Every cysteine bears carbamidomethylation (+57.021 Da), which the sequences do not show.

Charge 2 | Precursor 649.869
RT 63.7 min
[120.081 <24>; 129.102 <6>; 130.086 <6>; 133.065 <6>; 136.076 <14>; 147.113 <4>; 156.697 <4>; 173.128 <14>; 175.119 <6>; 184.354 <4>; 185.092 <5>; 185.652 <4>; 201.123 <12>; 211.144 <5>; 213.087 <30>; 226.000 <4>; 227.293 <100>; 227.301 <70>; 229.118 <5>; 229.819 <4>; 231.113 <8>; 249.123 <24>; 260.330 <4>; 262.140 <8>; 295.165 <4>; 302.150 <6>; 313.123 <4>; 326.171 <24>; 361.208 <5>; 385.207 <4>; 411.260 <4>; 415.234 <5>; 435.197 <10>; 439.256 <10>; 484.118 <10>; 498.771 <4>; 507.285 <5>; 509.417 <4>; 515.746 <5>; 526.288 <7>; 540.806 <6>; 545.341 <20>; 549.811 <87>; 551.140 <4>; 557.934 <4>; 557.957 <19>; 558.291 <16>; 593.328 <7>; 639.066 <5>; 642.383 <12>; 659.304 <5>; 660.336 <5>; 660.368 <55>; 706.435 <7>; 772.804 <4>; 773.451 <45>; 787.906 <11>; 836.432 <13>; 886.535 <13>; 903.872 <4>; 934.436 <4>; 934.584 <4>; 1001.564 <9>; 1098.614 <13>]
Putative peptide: LSPDLIDGVLTR - 0.99
Explained intensity: 39% | Cleavages seen: 8 of 11 | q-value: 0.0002 | Protein's organism: Homo sapiens | Observed mass: 1297.723 Da | Peptide ends: one end was not made by the enzyme | Order not shown by the fragments: G8-T11
Annotation: 173.13 (a_2); 175.12 (y_1); 201.12 (b_2); 326.17 (int(PDL)); 385.21 (int(IDGV)); 439.26 (int(PDLI)); 526.29 (b_5); 540.81 (y_10-H2O^2); 545.34 (y_5); 549.81 (y_10^2); 593.33 (y_11^2); 660.37 (y_6); 773.45 (y_7); 886.54 (y_8); 1001.56 (y_9); 1098.61 (y_10)

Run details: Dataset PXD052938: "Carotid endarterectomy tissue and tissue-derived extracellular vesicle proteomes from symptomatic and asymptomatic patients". The sample was taken from Homo sapiens. Digest: trypsin. The spectra come from Orbitrap Exploris 480, and fragmentation was by HCD.